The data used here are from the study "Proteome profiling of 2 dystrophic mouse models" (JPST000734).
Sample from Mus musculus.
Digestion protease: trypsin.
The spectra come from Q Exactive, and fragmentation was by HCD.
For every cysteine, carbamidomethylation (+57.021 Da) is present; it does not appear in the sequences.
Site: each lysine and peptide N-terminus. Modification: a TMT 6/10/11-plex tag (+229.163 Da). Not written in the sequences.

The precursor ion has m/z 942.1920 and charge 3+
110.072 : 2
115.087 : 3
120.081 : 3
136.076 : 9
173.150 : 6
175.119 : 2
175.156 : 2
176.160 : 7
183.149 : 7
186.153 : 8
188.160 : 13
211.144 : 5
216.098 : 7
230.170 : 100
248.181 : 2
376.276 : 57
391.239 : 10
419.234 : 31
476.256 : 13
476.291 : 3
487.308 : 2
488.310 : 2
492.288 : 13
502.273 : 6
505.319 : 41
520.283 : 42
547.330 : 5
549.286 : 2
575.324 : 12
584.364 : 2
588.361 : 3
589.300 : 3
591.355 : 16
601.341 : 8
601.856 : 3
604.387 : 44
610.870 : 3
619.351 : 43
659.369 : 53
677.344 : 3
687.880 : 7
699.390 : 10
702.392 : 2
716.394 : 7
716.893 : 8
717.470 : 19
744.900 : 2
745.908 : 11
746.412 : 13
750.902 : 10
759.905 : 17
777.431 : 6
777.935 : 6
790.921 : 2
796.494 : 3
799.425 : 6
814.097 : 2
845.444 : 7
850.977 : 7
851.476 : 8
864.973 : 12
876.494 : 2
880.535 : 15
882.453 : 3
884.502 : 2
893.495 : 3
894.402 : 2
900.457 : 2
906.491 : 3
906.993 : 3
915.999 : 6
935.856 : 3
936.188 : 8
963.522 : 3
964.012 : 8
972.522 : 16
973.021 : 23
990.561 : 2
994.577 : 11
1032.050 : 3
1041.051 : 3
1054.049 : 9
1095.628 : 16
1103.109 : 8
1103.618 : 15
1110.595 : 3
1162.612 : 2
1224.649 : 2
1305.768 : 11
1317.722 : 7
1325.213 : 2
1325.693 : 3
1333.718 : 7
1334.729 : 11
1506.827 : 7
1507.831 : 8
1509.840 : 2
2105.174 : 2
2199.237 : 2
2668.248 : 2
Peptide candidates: {"W[Trp->Kynurenin]TVPEKDGGSPITNYIVEK": "high"}
Calculated monoisotopic mass: 2823.5627 Da
Precursor error: -3.0 ppm
Cleavages seen: 11 of 18
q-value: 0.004
Protein match: Titin (Ttn, A2ASS6)
Neutral mass: 2823.554 Da
What each peak is: Y immonium at 136.076; cleaved tag at 230.170; y1 at 376.276; y2-H2O at 487.308; y2 at 505.319; int. PEK at 584.364; int. PITNY at 589.300; y3 at 604.387; b4-H2O at 699.390; y11-H2O++ at 716.394; b9++ at 716.893; y4 at 717.470; y5 at 880.535; b13-H2O++ at 906.993; b13++ at 915.999; parent-H2O+++ at 936.188; b14-H2O++ at 964.012; b14++ at 973.021; y6 at 994.577; y7 at 1095.628; y16++ at 1103.109; y16++ M+1 at 1103.618; y9 at 1305.768; y12 at 1506.827; y12 M+1 at 1507.831